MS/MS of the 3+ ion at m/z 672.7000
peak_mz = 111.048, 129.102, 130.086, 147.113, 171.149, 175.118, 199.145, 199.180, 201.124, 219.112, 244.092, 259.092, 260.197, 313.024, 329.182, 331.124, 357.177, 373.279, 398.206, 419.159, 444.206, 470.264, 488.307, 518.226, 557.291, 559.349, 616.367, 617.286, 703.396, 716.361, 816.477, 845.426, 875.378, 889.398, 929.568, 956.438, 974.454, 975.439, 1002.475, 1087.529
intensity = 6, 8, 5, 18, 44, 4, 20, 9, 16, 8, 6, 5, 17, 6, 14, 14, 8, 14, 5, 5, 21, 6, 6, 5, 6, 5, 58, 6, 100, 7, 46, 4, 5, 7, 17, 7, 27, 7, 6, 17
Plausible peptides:
* VVTGEMVEELILSGADIIK | high, 99%
Formula: C89H154N20O30S | Theoretical neutral mass: 2015.0860 Da | Explained intensity: 82% | Bonds covered: 13 of 18 | Stretches of unproven order: T3-M6
Peak labels: {"129.10": "y1-H2O", "130.09": "y1-NH3", "147.11": "y1", "171.15": "a2", "199.15": "b2", "201.12": "internal VT", "244.09": "internal GAD", "259.09": "internal EE", "260.20": "y2", "329.18": "internal LSGA", "331.12": "internal SGAD", "357.18": "internal GADI", "373.28": "y3", "419.16": "internal TGEM", "488.31": "y4", "559.35": "y5", "616.37": "y6", "617.29": "b6", "703.40": "y7", "716.36": "b7", "816.48": "y8", "929.57": "y9", "956.44": "b9-H2O", "974.45": "b9", "1087.53": "b10"}

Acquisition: This one is from Homo sapiens. How were the ions fragmented? By HCD.